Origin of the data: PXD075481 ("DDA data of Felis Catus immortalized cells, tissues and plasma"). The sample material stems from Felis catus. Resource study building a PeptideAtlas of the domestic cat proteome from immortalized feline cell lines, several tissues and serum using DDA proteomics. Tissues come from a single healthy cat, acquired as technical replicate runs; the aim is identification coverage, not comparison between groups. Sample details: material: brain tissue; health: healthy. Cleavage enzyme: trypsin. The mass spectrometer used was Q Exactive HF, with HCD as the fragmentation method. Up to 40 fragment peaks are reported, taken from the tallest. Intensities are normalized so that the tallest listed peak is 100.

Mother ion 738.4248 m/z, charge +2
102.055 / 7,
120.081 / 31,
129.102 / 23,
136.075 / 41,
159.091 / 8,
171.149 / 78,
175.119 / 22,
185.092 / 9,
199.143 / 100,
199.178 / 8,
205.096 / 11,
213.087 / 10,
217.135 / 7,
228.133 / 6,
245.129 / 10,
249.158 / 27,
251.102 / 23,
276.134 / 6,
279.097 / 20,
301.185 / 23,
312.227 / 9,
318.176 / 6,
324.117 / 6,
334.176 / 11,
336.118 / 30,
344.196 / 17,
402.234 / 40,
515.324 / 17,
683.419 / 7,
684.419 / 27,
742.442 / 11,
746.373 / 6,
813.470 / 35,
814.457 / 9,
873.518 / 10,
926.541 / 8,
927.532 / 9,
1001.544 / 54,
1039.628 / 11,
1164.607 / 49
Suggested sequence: VVIYGMANLLTGPK (prob. 99%)
Mods: none
Monoisotopic mass: 1474.8218 Da
Precursor error: +9.0 ppm
Matched intensity: 55%
Cleavages seen: 7 of 13
From protein: Enoyl reductase (ER) domain-containing protein (VAT1, A0ABI7WPM1)
Position in protein: 368-381
Taxon: Felis catus
Order not fixed by the main ion series: G5-A7, N8-L9, G12-K14
Ions assigned: b2+ 199.143, a2+ 171.149, y10+ 1001.544, y11+ 1164.607, immonium Y 136.075, y4+ 402.234, y3+ 301.185, y1-H2O+ 129.102, y5+ 515.324, internal IYG 334.176, y7+ 742.442, b3+ 312.227, internal NL 228.133